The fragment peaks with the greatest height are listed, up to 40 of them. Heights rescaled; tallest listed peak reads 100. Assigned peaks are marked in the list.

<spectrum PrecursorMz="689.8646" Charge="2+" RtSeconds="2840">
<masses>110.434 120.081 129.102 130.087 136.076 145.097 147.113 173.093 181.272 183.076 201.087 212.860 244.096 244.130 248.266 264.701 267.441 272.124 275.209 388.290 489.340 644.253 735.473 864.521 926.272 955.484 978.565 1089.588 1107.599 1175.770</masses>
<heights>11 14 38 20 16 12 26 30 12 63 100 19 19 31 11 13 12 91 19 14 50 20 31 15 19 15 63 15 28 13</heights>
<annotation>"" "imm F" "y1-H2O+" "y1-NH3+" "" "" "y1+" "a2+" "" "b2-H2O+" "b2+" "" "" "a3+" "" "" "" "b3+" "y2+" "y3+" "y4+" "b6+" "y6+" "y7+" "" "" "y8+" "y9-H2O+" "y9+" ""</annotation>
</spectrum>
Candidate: [Formyl]-TAAENEFVTLKK (confidence 0.90)
Share of listed intensity explained: 80%; Bonds covered: 9 of 11; Measured neutral mass: 1377.715 Da

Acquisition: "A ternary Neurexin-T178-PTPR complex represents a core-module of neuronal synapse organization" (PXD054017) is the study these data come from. The study covers Mus musculus and Rattus norvegicus. Sample details: genotype: T178B knockdown (shRNA); treatment: affinity purification with anti-PTPRS; method: Q Exactive HF-X, HCD top25. Peptides were generated by digestion with trypsin.